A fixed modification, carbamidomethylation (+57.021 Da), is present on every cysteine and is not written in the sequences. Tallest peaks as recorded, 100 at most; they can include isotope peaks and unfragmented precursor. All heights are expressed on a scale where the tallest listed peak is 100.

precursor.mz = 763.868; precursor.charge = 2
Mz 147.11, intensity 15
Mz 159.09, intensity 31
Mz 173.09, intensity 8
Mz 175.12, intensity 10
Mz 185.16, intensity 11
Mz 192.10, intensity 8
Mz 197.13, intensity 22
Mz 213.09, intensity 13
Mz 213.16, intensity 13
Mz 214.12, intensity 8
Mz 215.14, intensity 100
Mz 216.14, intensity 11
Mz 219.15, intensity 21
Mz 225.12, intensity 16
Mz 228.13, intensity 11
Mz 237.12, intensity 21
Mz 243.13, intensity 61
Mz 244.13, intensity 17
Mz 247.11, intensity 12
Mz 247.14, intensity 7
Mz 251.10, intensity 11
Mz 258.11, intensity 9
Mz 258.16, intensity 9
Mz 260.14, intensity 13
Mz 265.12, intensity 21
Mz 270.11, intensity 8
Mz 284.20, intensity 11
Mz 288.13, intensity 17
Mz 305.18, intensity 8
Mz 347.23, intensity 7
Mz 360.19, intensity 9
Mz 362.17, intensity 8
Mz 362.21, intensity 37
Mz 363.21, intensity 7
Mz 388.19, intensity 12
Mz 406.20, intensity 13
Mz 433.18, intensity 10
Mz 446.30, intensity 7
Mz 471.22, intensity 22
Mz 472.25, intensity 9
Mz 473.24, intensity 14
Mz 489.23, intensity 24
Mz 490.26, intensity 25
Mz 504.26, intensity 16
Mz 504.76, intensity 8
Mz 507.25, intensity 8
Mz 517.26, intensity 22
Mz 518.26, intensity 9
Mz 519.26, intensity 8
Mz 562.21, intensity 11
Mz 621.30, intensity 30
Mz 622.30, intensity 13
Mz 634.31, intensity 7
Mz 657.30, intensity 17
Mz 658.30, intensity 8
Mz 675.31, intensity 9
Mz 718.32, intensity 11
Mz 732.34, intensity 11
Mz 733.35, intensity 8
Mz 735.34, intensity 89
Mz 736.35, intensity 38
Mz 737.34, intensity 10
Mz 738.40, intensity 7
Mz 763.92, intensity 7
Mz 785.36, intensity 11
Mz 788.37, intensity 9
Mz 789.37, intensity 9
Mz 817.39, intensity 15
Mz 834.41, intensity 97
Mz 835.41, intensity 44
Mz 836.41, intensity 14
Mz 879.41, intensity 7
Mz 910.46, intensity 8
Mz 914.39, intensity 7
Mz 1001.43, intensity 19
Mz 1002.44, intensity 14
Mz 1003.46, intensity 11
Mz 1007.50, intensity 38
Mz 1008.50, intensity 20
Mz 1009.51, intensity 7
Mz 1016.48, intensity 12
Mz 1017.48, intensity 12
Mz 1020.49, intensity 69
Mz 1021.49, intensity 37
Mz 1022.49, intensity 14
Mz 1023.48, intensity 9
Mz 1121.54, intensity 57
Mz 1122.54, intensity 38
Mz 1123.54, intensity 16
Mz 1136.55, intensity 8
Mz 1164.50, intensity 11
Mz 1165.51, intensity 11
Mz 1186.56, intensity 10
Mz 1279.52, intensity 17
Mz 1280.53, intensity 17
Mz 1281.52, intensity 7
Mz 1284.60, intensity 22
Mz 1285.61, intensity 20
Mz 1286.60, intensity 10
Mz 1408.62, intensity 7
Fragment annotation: 215.14 a2 | 834.41 y8 | 735.34 y7 | 1020.49 y9 | 243.13 b2 | 1121.54 y10 | 835.41 y8 M+1 | 1122.54 y10 M+1 | 736.35 y7 M+1 | 362.21 y4 | 1021.49 y9 M+1 | 159.09 W immonium | 621.30 y6 | 490.26 y5 | 489.23 b4-H2O | 1284.60 y11 | 237.12 int. YT-CO | 265.12 int. YT | 1285.61 y11 M+1 | 288.13 int. TW | 225.12 b2-H2O | 1123.54 y10 M+2 | 817.39 y8-NH3 | 147.11 y1 | 836.41 y8 M+2 | 473.24 y5-NH3 | 1022.49 y9 M+2 | 260.14 int. TW-CO | 406.20 b3 | 622.30 y6 M+1 | 388.19 b3-H2O | 247.11 int. YT-H2O | 216.14 a2 M+1 | 718.32 y7-NH3 | 1003.46 y9-NH3 | 1286.60 y11 M+2 | 1023.48 y9 M+3 | 472.25 y5-H2O | 675.31 b5-H2O | 214.12 int. VN | 305.18 y3 | 507.25 b4 | 363.21 y4 M+1
Candidate peptides: {"ELYTWVNMQGGTK": "confident, 99%"}
Mods: none | Bond coverage: 10 of 12 | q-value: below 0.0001 | Protein match: Serine/threonine-protein kinase Nek9 (NEK9, Q8TD19) | Protein positions: 389-401 | Organism: Homo sapiens
Another precursor seems to contribute: SGFARPGDVEFEDFSQPMNR (3+), giving 175.12 y1 | 517.26 y4 | 732.34 y6 | 788.37 b8 | 879.41 y7 | 1016.48 b10

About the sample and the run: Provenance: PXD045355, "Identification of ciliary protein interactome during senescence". The sample derives from Homo sapiens. The study asks how the ciliary protein FBF1 moves from the ciliary base to the nucleus during senescence in stressed renal epithelial cells. BirA-based proximity labelling with FBF1 as bait (compared with BirA alone) was done in unirradiated cells and 10 days after ionizing radiation. APEX2 proximity labelling with CENEXIN1 (ODF2) as bait (compared with APEX2 alone) identified further interactors. Sample details: strain: RPTEC/TERT1; material: renal proximal tubular epithelial cells; genotype: APEX2 only; extract: streptavidin enrichment of biotinylated proteins. Digest: trypsin. Spectra from Q Exactive.